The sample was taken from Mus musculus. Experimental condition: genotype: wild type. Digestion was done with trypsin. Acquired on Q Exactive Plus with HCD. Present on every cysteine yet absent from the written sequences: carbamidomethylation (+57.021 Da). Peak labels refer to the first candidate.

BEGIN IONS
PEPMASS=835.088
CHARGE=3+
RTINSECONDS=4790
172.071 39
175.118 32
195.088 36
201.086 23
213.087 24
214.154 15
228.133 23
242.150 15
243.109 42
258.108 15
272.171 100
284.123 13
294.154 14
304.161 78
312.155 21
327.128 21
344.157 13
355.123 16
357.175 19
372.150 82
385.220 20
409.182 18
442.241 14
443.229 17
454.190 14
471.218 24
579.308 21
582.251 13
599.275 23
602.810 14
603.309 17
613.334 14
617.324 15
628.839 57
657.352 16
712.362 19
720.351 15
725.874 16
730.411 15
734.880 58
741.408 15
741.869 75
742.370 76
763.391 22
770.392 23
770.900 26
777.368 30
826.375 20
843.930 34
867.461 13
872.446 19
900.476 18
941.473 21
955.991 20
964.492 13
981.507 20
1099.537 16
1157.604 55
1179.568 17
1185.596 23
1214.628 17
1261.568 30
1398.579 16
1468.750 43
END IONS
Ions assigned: 175.12 = y1; 304.16 = y2; 617.32 = y5; 730.41 = y6; 867.46 = y7; 981.51 = y8; 1185.60 = y10; 741.87 = y13 2+; 742.37 = y13 2+ M+1
Possible identities:
  PSFVTFRGEPAEGFNHLVVDER | 90%
Modifications: none; Molecular formula: C113H167N31O34; Calculated mass: 2502.2292 Da; Intensity explained: 20%; Protein match: Plexin-A4 (Plxna4, Q80UG2); Residues: 37-58